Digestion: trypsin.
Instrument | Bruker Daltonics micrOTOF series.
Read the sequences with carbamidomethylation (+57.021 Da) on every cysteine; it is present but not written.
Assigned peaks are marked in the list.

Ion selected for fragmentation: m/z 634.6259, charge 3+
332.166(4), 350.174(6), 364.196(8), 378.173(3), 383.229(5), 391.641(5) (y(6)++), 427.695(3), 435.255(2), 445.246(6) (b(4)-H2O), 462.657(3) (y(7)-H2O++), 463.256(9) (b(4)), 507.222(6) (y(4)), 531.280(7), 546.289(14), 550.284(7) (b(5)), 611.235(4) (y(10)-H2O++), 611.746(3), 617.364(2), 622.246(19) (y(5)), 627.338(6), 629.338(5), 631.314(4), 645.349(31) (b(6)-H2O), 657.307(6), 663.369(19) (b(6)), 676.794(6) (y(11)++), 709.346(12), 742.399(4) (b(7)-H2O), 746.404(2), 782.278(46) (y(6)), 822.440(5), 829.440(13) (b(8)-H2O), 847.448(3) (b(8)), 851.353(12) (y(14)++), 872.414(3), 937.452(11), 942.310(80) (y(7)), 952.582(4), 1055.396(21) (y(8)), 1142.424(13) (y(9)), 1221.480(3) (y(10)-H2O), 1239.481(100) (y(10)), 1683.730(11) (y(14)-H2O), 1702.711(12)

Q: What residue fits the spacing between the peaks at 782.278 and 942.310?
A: Observed 160.032, residue mass 160.031, matched to cysteine (C) with carbamidomethylation.

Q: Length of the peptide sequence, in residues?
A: 16 residues long.

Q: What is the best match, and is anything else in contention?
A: TVYVSLPSLCCDECAK (very high, 99%)

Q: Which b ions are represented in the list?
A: b4, b5, b6 and b8.